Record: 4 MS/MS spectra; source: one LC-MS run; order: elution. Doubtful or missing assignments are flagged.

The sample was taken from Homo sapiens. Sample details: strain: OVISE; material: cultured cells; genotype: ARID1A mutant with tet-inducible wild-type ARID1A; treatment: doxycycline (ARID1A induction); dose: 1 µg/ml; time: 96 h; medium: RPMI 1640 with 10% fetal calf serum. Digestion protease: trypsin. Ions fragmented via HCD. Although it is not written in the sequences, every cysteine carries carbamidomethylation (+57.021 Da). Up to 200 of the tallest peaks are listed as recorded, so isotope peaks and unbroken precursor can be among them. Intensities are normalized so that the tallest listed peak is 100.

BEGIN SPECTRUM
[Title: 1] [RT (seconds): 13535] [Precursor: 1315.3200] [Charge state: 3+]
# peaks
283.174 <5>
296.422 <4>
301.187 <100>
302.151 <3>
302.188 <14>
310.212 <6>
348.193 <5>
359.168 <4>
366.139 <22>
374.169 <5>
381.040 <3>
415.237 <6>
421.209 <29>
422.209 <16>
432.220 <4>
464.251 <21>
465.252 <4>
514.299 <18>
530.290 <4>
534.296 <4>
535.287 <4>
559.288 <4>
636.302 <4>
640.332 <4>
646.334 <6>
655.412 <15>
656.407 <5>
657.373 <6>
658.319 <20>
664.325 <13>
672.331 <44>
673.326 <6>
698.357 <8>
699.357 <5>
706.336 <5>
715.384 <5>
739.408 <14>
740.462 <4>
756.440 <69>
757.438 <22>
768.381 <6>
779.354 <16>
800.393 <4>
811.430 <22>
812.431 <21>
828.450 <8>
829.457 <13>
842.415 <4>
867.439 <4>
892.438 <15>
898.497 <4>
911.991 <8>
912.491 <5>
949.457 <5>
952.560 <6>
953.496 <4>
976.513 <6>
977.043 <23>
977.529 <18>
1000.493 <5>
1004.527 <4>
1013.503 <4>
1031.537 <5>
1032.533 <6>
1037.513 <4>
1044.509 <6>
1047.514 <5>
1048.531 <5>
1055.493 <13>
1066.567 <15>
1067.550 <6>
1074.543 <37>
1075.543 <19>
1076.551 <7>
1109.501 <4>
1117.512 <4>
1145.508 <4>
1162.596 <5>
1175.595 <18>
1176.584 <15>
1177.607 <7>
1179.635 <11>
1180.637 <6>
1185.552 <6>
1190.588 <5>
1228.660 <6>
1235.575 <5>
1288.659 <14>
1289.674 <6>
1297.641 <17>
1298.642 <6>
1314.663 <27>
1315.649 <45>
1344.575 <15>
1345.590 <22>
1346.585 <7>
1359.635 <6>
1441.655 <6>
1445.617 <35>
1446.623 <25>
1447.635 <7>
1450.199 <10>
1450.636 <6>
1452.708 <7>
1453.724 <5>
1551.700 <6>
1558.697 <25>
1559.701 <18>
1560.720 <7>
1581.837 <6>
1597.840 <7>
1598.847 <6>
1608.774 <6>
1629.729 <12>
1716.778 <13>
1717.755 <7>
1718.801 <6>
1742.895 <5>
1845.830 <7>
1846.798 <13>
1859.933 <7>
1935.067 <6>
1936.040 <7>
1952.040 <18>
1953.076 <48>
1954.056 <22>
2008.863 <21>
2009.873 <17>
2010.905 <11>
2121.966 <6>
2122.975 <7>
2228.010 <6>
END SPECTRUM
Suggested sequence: KNPFGLVPVLEN(deam)SQGQLIYESAITCEYLDEAYPGK (prob. 45%) or KNPFGLVPVLENSQ(deam)GQLIYESAITCEYLDEAYPGK (prob. 35%) or KNPFGLVPVLENSQGQLIYESAITCEYLDEAYPGK at M+1 (prob. 10%) or KNPFGLVPVLENSQGQ(deam)LIYESAITCEYLDEAYPGK (prob. 10%)
Protein match: Glutathione S-transferase omega-1 (GSTO1, P78417); Species: Homo sapiens
What each peak is (first sequence): 301.19 -> y3 | 464.25 -> y4 | 535.29 -> y5 | 664.33 -> y6 | 779.35 -> y7 | 892.44 -> y8 | 1055.49 -> y9 | 1344.58 -> y11 | 1445.62 -> y12 | 1558.70 -> y13 | 1629.73 -> y14 | 1716.78 -> y15 | 1845.83 -> y16 | 2008.86 -> y17 | 2121.97 -> y18 | 657.37 -> b6 | 756.44 -> b7 | 952.56 -> b9 | 1581.84 -> b15 | 911.99 -> b17^2+ | 1936.04 -> b18 | 283.17 -> y3-H2O | 1037.51 -> y9-H2O | 1109.50 -> y19-NH3^2+ | 640.33 -> b6-NH3 | 739.41 -> b7-NH3 | 302.15 -> internal PFG | 310.21 -> internal LVP | 359.17 -> internal NPF | 415.24 -> internal PFGL | 514.30 -> internal PFGLV | 302.19 -> y3 M+1 | 465.25 -> y4 M+1 | 757.44 -> b7 M+1 | 912.49 -> b17^2+ M+1 | 1345.59 -> y11 M+1 | 1346.59 -> y11 M+2 | 1446.62 -> y12 M+1 | 1447.64 -> y12 M+2 | 1559.70 -> y13 M+1 | 2009.87 -> y17 M+1 | 2122.98 -> y18 M+1

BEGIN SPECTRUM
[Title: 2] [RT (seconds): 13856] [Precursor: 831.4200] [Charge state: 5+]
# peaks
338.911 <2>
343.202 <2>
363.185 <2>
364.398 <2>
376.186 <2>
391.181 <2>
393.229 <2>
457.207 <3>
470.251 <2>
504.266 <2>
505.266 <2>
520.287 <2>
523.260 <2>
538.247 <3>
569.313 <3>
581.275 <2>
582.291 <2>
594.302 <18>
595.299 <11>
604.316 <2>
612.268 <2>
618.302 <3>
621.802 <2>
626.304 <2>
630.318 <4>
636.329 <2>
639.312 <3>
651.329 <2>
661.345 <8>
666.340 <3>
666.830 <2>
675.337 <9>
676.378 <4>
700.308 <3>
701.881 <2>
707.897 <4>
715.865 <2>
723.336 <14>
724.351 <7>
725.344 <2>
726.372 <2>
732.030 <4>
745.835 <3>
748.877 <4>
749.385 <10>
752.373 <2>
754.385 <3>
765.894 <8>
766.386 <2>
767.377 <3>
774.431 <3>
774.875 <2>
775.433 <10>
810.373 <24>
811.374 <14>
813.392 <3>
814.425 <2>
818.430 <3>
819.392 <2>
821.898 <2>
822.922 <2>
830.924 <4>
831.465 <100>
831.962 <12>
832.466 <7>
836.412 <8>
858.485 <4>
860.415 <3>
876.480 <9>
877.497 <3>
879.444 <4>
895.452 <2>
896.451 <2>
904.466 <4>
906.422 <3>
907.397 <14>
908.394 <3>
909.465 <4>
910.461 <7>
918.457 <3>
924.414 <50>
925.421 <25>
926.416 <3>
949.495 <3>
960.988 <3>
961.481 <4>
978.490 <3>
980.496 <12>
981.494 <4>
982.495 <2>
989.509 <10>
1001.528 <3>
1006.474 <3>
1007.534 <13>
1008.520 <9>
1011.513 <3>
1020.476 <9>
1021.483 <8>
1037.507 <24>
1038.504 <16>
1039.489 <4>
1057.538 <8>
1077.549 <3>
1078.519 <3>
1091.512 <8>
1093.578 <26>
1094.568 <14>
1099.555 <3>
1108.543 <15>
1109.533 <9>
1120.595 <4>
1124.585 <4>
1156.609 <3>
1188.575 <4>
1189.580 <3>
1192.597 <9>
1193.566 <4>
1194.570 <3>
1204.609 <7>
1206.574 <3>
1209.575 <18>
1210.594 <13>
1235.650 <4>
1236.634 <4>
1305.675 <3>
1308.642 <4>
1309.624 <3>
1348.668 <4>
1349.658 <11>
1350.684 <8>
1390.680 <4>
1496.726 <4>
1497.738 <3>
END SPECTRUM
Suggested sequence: AALPSHVVTMLDNFPTNLHPMSQLSAAVTALNSESNFAR at M+1 (prob. 85%)
Intensity explained: 45%; Protein match: Citrate synthase, mitochondrial (CS, O75390); Species: Homo sapiens; Stretches of unproven order: A1-H6, P15-L18, H19-A27, S35-N36, F37-R39
What each peak is: 393.23 -> y3 | 594.30 -> y5 | 723.34 -> y6 | 810.37 -> y7 | 924.41 -> y8 | 1037.51 -> y9 | 1108.54 -> y10 | 1209.58 -> y11 | 1308.64 -> y12 | 1192.60 -> y33^3+ | 676.38 -> b7 | 775.43 -> b8 | 876.48 -> b9 | 1007.53 -> b10 | 504.27 -> b10^2+ | 1120.60 -> b11 | 1235.65 -> b12 | 1349.66 -> b13 | 675.34 -> b13^2+ | 1496.73 -> b14 | 748.88 -> b14^2+ | 961.48 -> b18^2+ | 906.42 -> y8-H2O | 907.40 -> y8-NH3 | 1020.48 -> y9-NH3 | 1091.51 -> y10-NH3 | 858.49 -> b9-H2O | 989.51 -> b10-H2O | 666.34 -> b13-H2O^2+ | 666.83 -> b13-NH3^2+ | 520.29 -> internal PSHVV | 749.39 -> b14^2+ M+1 | 811.37 -> y7 M+1 | 908.39 -> y8-NH3 M+1 | 925.42 -> y8 M+1 | 926.42 -> y8 M+2 | 1021.48 -> y9-NH3 M+1 | 1038.50 -> y9 M+1 | 1497.74 -> b14 M+1

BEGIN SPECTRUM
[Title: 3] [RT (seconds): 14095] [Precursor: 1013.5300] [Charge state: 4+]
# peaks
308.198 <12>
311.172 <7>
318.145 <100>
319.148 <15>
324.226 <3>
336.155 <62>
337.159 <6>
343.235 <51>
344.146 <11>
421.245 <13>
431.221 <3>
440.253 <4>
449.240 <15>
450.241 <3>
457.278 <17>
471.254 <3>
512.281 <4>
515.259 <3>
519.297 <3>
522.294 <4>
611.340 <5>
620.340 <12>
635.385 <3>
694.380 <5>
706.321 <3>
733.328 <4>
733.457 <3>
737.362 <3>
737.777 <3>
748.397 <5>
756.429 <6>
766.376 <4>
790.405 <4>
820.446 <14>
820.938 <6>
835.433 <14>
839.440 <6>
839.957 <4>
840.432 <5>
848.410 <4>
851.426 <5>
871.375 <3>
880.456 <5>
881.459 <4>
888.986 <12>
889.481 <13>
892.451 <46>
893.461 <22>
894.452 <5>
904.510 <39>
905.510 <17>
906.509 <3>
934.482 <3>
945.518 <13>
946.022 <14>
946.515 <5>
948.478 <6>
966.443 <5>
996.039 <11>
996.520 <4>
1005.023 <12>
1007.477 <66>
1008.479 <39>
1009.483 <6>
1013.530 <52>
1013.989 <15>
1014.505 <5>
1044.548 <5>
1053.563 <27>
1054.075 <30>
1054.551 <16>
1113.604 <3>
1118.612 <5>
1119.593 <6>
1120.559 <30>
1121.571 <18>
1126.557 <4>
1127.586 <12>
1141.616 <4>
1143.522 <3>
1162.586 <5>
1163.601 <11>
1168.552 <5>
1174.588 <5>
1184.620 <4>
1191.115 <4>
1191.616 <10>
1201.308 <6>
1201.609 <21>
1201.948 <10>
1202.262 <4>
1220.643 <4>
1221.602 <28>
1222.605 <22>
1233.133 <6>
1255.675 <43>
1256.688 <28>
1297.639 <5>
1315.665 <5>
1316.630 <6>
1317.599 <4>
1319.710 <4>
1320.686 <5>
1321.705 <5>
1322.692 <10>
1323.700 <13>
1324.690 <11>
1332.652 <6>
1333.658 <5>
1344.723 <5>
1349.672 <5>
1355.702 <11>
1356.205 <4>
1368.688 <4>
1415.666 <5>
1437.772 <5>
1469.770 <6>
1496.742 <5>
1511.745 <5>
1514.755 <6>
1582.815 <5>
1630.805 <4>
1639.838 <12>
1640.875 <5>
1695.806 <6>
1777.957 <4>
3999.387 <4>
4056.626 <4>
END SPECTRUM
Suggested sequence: STFLPPLPTSVQNLAHPPEVVLTDFQTLDGSQYNPVK at M+1 (prob. 60%) or STFLPPLPTSVQN(deam)LAHPPEVVLTDFQTLDGSQYNPVK (prob. 15%) or STFLPPLPTSVQ(deam)NLAHPPEVVLTDFQTLDGSQYNPVK (prob. 15%)
Protein match: Bifunctional coenzyme A synthase (COASY, Q13057); Species: Homo sapiens
What each peak is (first sequence): 343.24 -> y3 | 457.28 -> y4 | 620.34 -> y5 | 748.40 -> y6 | 835.43 -> y7 | 892.45 -> y8 | 1007.48 -> y9 | 1120.56 -> y10 | 1221.60 -> y11 | 1349.67 -> y12 | 1496.74 -> y13 | 336.16 -> b3 | 449.24 -> b4 | 756.43 -> b7 | 440.25 -> y4-NH3 | 1332.65 -> y12-NH3 | 1695.81 -> y15-NH3 | 318.15 -> b3-H2O | 1005.02 -> b19-H2O^2+ | 1054.55 -> b20-H2O^2+ | 421.25 -> a4 | 308.20 -> internal LPP | 311.17 -> internal NPV | 522.29 -> internal PPEVV | 319.15 -> b3-H2O M+1 | 337.16 -> b3 M+1 | 450.24 -> b4 M+1 | 893.46 -> y8 M+1 | 1008.48 -> y9 M+1 | 1009.48 -> y9 M+2 | 1121.57 -> y10 M+1 | 1222.61 -> y11 M+1 | 1333.66 -> y12-NH3 M+1

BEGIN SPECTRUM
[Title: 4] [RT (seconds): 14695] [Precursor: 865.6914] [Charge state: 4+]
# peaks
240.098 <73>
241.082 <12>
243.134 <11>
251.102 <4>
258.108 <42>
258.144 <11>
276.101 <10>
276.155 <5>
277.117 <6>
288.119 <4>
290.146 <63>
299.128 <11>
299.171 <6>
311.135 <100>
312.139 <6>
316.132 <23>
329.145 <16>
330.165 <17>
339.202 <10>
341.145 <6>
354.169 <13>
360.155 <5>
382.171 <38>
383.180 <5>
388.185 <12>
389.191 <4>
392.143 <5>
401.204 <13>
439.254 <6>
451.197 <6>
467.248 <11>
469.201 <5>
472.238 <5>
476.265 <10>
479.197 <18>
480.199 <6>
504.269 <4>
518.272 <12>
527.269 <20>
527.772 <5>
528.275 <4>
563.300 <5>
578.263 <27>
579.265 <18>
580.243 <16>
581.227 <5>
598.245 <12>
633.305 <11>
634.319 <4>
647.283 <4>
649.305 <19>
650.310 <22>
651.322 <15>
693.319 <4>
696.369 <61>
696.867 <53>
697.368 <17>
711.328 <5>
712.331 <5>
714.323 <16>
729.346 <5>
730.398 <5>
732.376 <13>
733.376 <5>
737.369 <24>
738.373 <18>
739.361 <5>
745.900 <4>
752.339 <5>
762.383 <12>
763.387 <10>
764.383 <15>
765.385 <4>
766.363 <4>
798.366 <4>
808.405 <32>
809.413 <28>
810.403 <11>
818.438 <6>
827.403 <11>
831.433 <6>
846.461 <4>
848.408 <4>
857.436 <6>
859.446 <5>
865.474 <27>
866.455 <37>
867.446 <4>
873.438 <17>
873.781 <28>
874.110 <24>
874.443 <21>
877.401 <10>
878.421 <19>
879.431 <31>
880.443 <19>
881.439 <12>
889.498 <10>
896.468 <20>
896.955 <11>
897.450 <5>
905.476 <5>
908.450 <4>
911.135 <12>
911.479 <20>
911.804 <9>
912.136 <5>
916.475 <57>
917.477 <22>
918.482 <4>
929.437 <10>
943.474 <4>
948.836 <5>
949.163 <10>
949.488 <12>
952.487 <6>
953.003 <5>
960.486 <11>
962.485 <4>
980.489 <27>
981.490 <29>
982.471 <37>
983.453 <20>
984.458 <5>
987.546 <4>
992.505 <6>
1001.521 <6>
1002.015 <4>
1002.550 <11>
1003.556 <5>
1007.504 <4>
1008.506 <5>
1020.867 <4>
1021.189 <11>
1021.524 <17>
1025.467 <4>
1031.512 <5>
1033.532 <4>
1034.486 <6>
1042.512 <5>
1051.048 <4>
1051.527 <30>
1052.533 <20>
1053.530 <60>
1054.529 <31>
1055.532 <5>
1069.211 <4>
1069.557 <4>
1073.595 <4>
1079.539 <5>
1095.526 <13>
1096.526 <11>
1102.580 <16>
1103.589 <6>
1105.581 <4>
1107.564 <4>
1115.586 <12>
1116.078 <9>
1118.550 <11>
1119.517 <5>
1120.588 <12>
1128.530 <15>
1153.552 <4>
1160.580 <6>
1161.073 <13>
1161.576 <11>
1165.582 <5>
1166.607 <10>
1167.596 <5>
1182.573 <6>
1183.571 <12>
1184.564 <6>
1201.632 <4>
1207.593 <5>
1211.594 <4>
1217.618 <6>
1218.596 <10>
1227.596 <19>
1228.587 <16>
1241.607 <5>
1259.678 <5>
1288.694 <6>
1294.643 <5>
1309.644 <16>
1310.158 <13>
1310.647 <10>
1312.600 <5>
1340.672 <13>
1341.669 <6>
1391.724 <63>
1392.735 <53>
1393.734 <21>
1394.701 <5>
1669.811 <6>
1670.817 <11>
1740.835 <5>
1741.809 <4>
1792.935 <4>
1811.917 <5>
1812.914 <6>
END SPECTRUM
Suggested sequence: EQAASELIGQLYDHITEAVPQLHGEVLLDDR (prob. 90%)
Mass error: +1.4 ppm; Intensity explained: 42%; Protein match: Probable proline--tRNA ligase, mitochondrial (PARS2, Q7L3T8); Species: Homo sapiens; Stretches of unproven order: E1-Q2, S5-E6, G9-L11, Y12-H14, T16-A18, P20-Q21, V26-L27, L28-D29, D30-R31
What each peak is: 290.15 -> y2 | 730.40 -> y6 | 859.45 -> y7 | 916.48 -> y8 | 1053.53 -> y9 | 527.27 -> y9^2+ | 1166.61 -> y10 | 1391.72 -> y12 | 696.37 -> y12^2+ | 745.90 -> y13^2+ | 896.47 -> y16^2+ | 953.00 -> y17^2+ | 1160.58 -> y20^2+ | 1309.64 -> y23^2+ | 873.44 -> y23^3+ | 911.14 -> y24^3+ | 948.84 -> y25^3+ | 1020.87 -> y27^3+ | 258.11 -> b2 | 329.15 -> b3 | 729.35 -> b7 | 981.49 -> b27^3+ | 518.27 -> y9-H2O^2+ | 240.10 -> b2-H2O | 241.08 -> b2-NH3 | 311.14 -> b3-H2O | 382.17 -> b4-H2O | 469.20 -> b5-H2O | 598.25 -> b6-H2O | 711.33 -> b7-H2O | 243.13 -> internal EL | 288.12 -> internal ASE | 299.17 -> internal IGQ | 330.17 -> internal SEL | 339.20 -> internal PQL | 401.20 -> internal ASEL | 312.14 -> b3-H2O M+1 | 527.77 -> y9^2+ M+1 | 528.28 -> y9^2+ M+2 | 696.87 -> y12^2+ M+1 | 697.37 -> y12^2+ M+2 | 917.48 -> y8 M+1 | 918.48 -> y8 M+2 | 949.16 -> y25^3+ M+1 | 1054.53 -> y9 M+1 | 1055.53 -> y9 M+2 | 1161.07 -> y20^2+ M+1 | 1161.58 -> y20^2+ M+2 | 1392.74 -> y12 M+1 | 1393.73 -> y12 M+2